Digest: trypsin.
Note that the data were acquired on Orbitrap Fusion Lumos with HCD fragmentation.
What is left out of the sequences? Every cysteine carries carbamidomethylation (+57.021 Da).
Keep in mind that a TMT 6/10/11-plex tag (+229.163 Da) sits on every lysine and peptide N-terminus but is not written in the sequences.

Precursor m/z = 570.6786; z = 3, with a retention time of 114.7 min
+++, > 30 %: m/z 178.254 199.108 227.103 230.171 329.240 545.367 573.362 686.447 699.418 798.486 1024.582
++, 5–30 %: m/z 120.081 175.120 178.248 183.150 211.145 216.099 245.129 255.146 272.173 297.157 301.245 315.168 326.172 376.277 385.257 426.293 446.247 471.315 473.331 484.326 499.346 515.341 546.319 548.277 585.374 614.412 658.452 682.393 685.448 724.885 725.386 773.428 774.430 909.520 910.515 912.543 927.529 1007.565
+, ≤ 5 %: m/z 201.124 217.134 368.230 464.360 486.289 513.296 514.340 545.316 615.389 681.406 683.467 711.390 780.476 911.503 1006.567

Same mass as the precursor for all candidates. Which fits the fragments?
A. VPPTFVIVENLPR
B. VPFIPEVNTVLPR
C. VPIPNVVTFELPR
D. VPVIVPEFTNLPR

VPFIPEVNTVLPR, choice B. b and y ions matched in the spectrum: 5 for A, 14 for B, 5 for C and 5 for D.

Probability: 0.99
Fragment matches: 120.081 -> imm. F | 175.120 -> y1 | 183.150 -> int IP-CO | 199.108 -> int PE-CO | 201.124 -> int TV | 211.145 -> int IP | 216.099 -> int NT | 217.134 -> int PF-CO | 227.103 -> int PE | 230.171 -> tag ion | 245.129 -> int PF | 255.146 -> y2-NH3 | 272.173 -> y2 | 297.157 -> int VNT-H2O | 301.245 -> a1 | 315.168 -> int VNT | 326.172 -> int PEV | 329.240 -> b1 | 368.230 -> y3-NH3 | 385.257 -> y3 | 426.293 -> b2 | 484.326 -> y4 | 545.367 -> a3 | 573.362 -> b3 | 585.374 -> y5 | 658.452 -> a4 | 681.406 -> y6-H2O | 682.393 -> y6-NH3 | 686.447 -> b4 | 699.418 -> y6 | 780.476 -> y7-H2O | 798.486 -> y7 | 909.520 -> y8-H2O | 912.543 -> b6 | 927.529 -> y8 | 1006.567 -> y9-H2O | 1007.565 -> y9-NH3 | 1024.582 -> y9